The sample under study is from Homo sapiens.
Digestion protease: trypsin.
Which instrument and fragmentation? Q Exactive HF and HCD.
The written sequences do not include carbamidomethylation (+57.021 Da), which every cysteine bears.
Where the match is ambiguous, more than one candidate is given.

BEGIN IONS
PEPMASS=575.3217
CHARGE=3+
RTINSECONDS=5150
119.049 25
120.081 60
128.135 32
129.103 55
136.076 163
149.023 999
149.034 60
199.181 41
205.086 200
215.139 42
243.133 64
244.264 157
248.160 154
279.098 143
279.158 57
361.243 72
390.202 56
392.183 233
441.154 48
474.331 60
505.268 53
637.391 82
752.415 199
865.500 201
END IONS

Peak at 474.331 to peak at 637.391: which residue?
A difference of 163.060 is observed; it matches tyrosine (Y), residue mass 163.063.

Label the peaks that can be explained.
Imm-F (120.08), y1-H2O (129.10), Imm-Y (136.08), a2 (215.14), b2 (243.13), y2 (248.16), y3 (361.24), b3 (390.20), internal LDY (392.18), y4 (474.33), internal ILDY (505.27), y5 (637.39), y6 (752.42), y7 (865.50)

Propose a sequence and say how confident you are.
* LEFLGDAILDYLITK [high]

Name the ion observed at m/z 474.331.
m/z 474.331: y4, the last 4 residues (LITK), charge 1+.